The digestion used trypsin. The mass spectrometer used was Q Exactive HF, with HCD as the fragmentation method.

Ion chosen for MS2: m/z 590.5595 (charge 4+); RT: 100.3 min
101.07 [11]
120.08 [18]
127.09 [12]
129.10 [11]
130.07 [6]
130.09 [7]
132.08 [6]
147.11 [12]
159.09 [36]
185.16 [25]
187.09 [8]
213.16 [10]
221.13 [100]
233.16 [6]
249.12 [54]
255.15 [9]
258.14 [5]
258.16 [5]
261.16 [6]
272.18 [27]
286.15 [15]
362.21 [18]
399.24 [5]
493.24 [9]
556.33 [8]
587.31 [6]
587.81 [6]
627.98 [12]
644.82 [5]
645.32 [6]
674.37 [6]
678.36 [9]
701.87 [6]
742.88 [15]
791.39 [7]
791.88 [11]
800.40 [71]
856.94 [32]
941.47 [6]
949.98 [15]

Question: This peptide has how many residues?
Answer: 19 residues long.

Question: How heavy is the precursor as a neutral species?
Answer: In daltons, 2358.209, from (m/z − 1.00728) × 4.

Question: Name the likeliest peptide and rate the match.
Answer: TFLVWIN[Deamidated]EEDHLRVISMQK (confidence 0.99)

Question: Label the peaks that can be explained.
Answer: 221.13 is a2, 800.40 is y13^2+, 249.12 is b2, 159.09 is Imm-W, 856.94 is y14^2+, 185.16 is internal-LV-28, 362.21 is b3, 120.08 is Imm-F, 949.98 is y15^2+, 742.88 is y12^2+, 286.15 is internal-VW, 147.11 is y1, 791.88 is y13-17^2+, 101.07 is Imm-Q, 129.10 is y1-18, 213.16 is internal-LV, 678.36 is y11^2+, 493.24 is y4, 556.33 is y9^2+, 791.39 is y13-18^2+, 130.09 is y1-17, 233.16 is internal-FL-28, 261.16 is internal-FL, 258.16 is internal-VW-28, 258.14 is y2-17, 399.24 is internal-LVW

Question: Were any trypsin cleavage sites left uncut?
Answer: Yes, 1; the enzyme did not cut after R13.

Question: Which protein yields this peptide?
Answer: Creatine kinase B-type (Ckb, Q04447), residues 224 to 242.

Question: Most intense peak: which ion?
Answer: m/z 221.13, ion a2, the first 2 residues (TF), charge 1+, minus CO.